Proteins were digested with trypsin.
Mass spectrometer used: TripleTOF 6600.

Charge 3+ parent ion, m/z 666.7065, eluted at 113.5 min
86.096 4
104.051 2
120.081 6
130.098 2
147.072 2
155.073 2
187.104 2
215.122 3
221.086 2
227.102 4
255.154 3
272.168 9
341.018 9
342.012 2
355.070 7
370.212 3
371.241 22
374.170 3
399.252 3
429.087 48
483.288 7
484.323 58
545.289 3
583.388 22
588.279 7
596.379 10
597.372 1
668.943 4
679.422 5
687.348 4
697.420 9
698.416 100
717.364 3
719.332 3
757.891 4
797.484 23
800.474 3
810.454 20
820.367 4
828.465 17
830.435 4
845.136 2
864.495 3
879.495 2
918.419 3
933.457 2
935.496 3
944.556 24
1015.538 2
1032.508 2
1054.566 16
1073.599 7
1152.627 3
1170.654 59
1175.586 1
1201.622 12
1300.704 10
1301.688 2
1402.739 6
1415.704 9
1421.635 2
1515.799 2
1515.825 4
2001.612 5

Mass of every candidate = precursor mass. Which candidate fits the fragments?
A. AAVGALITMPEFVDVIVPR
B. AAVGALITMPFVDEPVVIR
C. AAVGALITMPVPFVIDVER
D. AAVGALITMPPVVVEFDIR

It's A: AAVGALITMPEFVDVIVPR. Ion types: b and y; matched: 22 for A, 12 for B, 10 for C and 10 for D.

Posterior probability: 99%
Fragment assignments:
- 272.17: y2
- 371.24: y3
- 484.32: y4
- 583.39: y5
- 698.42: y6
- 797.48: y7
- 399.25: y7^2
- 944.56: y8
- 1073.60: y9
- 1170.65: y10
- 1301.69: y11
- 1402.74: y12
- 1515.83: y13
- 370.21: b5
- 483.29: b6
- 596.38: b7
- 697.42: b8
- 828.47: b9
- 1054.57: b11
- 1201.62: b12
- 1300.70: b13
- 1415.70: b14
- 1152.63: y10-H2O
- 679.42: b8-H2O
- 810.45: b9-H2O
- 800.47: a9
- 227.10: internal PE
- 374.17: internal PEF
- 86.10: imm(L/I)
- 104.05: imm(M)
- 120.08: imm(F)